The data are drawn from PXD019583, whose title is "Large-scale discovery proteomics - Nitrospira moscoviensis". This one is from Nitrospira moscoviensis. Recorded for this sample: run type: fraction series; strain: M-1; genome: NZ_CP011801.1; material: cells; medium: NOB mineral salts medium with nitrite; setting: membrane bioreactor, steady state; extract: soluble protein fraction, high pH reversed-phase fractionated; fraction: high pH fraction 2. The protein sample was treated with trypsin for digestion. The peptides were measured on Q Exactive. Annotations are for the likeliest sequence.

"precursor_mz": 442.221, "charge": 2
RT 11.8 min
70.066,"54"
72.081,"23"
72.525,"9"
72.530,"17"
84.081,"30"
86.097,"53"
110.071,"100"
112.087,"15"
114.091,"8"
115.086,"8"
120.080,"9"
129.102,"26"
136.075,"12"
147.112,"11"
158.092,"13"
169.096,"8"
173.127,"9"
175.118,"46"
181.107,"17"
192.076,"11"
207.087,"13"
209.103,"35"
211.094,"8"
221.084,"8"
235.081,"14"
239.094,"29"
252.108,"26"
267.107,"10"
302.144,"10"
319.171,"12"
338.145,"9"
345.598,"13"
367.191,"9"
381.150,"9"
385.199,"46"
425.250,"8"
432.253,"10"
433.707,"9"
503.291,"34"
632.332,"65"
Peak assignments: 86.097: imm(L/I) | 110.071: imm(H) | 112.087: imm(R-NH3) | 158.092: y1-NH3 | 175.118: y1 | 252.108: b2 | 267.107: int HE | 302.144: y3-NH3 | 319.171: y3 | 338.145: int HEA | 381.150: b3 | 385.199: y7 2+ | 432.253: y4 | 433.707: prec-NH3 2+ | 503.291: y5 | 632.332: y6
Top hit: [Carbamyl]-AHEALGSR
Confidence: 0.90
Elemental formula: C35H58N14O13
Monoisotopic mass: 882.4308 Da
Intensity explained: 54%
Cleavages seen: 6 of 7
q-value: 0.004
Taxon: Nitrospira moscoviensis